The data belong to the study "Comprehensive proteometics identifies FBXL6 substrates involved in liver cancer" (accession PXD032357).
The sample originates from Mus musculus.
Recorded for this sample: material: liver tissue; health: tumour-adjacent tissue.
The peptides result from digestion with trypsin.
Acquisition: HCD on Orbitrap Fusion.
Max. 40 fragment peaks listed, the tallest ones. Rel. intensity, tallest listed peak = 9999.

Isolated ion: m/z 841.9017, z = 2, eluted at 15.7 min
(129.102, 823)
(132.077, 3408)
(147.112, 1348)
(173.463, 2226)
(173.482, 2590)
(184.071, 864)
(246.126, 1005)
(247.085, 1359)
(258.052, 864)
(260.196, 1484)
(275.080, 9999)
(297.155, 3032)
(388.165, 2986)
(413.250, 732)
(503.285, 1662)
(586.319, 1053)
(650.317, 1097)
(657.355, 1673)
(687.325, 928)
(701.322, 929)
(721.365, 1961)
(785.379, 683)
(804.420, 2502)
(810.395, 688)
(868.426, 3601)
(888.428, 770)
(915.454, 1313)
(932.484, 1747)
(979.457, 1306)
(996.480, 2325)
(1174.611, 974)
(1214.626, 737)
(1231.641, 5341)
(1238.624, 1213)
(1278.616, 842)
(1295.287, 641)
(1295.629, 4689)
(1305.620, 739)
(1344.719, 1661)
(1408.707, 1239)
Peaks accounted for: 147.112 is y1 | 260.196 is y2 | 503.285 is y4 | 650.317 is y5 | 721.365 is y6 | 868.426 is y7 | 996.480 is y8 | 1238.624 is y9 | 1295.629 is y10 | 1408.707 is y11 | 275.080 is b2 | 388.165 is b3 | 687.325 is b5 | 129.102 is y1-H2O | 586.319 is y5-CH4SO | 657.355 is y6-CH4SO | 804.420 is y7-CH4SO | 932.484 is y8-CH4SO | 979.457 is y8-NH3 | 1231.641 is y10-CH4SO | 1278.616 is y10-NH3 | 1344.719 is y11-CH4SO | 258.052 is b2-NH3 | 247.085 is a2 | 413.250 is internal IGK(gg)
Candidate: NC(cam)IGK(gg)QFAM(ox)NELK (99%)
Mods: carbamidomethylation on C2, a diglycine remnant of ubiquitin on K5 and oxidation on M9 | Formula: C70H115N21O23S2 | Theoretical neutral mass: 1681.7916 Da | Error: -1.6 ppm | Share of listed intensity explained: 73% | Cleavages seen: 10 of 12 | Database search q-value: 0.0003 | Stretches of unproven order: N1-C2, N10-E11